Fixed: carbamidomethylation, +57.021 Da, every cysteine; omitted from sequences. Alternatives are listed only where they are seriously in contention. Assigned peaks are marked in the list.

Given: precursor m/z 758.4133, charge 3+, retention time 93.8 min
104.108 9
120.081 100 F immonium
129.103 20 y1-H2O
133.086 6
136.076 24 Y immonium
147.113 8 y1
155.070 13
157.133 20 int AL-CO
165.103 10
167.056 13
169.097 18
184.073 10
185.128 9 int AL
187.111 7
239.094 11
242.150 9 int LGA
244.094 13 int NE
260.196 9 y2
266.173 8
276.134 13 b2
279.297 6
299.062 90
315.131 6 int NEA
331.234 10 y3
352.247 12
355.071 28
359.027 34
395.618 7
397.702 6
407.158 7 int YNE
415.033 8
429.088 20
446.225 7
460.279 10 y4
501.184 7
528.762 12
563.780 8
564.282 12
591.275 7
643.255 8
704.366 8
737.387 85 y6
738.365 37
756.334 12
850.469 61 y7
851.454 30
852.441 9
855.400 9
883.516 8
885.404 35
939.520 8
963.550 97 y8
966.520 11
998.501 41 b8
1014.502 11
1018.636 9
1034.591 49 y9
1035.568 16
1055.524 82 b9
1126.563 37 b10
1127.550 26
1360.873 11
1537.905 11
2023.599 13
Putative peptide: FQEYVAFLGALALIYNEALK
Conf.: 0.99
PTMs: none | Elemental formula: C110H165N23O29 | Precursor error: +1.6 ppm | Share of listed intensity explained: 53% | Bond coverage: 12 of 19 | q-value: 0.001 | Protein match: Protein S100-A6 (S100a6, P14069) | Organism: Mus musculus | Stretches of unproven order: F1-Q2, E3-L8, Y15-N16

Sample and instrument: This sample is of Mus musculus origin. Tissue homogenised in 6M guanidine HCl, proteins precipitated with 80% acetonitrile, HLB micro-elution SPE, reduction and alkylation; nano and normal flow LC-MS/MS on Ultimate 3000 with Q Exactive Plus, data-dependent acquisition, intact peptide search. Sample conditions: extract: 80% acetonitrile supernatant, HLB solid phase extraction, reduced and alkylated peptides. Undigested sample; no protease applied.